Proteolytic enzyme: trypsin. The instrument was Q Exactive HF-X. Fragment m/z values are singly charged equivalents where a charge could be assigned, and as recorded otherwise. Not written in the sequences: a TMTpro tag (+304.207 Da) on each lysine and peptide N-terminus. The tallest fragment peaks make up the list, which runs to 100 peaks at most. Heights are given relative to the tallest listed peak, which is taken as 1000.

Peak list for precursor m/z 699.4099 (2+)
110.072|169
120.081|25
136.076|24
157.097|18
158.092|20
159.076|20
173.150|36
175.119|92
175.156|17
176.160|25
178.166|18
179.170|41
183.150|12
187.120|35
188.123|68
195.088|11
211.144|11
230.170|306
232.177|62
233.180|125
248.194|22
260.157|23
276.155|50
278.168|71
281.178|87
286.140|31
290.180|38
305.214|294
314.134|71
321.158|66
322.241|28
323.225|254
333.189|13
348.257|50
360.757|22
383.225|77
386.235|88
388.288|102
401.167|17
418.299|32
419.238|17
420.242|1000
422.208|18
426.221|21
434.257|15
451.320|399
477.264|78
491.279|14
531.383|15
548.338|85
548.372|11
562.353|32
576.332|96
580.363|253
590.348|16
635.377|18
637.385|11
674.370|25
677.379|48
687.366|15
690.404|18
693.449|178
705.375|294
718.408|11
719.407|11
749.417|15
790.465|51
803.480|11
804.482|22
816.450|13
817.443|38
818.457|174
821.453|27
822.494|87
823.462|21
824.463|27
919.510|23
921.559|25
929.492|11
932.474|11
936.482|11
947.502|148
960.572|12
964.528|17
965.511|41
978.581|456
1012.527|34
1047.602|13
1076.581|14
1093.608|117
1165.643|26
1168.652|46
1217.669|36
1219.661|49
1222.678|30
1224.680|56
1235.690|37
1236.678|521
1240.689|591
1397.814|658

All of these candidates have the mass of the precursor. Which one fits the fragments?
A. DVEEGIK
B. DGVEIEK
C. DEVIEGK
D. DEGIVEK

DGVEIEK (B). Matched b and y ions: 4 for A, 12 for B, 5 for C and 6 for D.

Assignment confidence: firm
Matched peaks:
  451.320 y1
  580.363 y2
  693.449 y3
  822.494 y4
  921.559 y5
  978.581 y6
  420.242 b1
  477.264 b2
  576.332 b3
  705.375 b4
  818.457 b5
  947.502 b6
  562.353 y2-H2O
  804.482 y4-H2O
  960.572 y6-H2O
  687.366 b4-H2O
  929.492 b6-H2O
  548.338 a3
  677.379 a4
  790.465 a5
  919.510 a6
  690.404 parent-H2O²⁺
  1397.814 parent
  286.140 int GVE
  305.214 whole tag